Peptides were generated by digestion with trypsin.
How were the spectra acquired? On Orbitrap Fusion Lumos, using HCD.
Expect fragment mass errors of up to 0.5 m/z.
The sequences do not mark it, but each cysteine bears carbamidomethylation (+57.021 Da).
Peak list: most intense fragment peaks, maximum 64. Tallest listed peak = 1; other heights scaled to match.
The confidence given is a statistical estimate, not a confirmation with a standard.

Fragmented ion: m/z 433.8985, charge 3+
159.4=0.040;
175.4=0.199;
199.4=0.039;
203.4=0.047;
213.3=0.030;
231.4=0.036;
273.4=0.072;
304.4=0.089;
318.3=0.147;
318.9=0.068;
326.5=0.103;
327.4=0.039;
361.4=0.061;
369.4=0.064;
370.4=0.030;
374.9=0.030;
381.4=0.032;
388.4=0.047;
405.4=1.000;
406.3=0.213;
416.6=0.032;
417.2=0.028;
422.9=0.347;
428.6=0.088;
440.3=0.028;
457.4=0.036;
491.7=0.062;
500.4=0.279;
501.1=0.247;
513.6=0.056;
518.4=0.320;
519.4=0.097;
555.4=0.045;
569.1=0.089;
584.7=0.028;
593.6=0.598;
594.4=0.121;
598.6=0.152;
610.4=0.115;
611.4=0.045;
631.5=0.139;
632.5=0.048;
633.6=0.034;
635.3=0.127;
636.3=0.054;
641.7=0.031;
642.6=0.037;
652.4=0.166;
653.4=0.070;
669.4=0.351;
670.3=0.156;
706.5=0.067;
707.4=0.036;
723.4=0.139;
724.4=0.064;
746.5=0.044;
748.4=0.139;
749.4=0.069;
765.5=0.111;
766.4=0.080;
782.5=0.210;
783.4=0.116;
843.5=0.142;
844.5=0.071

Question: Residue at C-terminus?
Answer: It is arginine (R).

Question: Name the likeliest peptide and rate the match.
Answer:
1. NWRPDLITER (confident, 99%)

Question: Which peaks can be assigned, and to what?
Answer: y3 405.4, y9^2 593.6, b5 669.4, y4 518.4, y8^2 or y4-H2O 500.4, y3 M+1 406.3, b6 782.5, b5-NH3 652.4, b5 M+1 670.3, y7 843.5, y5 631.5, b6 M+1 783.4, b6-NH3 765.5, b5-H2O^2 326.5, y4 M+1 519.4, y2 304.4, y7 M+1 844.5, b5-NH3 M+1 653.4, y5 M+1 632.5, y6 746.5, b3 457.4, b3-NH3 440.3

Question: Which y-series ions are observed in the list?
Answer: y2, y3, y4, y5, y6, y7 and y9.

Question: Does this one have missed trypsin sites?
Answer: No missed sites.

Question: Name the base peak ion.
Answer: The ion observed at m/z 405.4 is y3. It represents the last 3 residues (TER), charge 1+.

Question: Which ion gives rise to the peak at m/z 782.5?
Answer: For m/z 782.5, the assignment is b6: the first 6 residues (NWRPDL), charge 1+.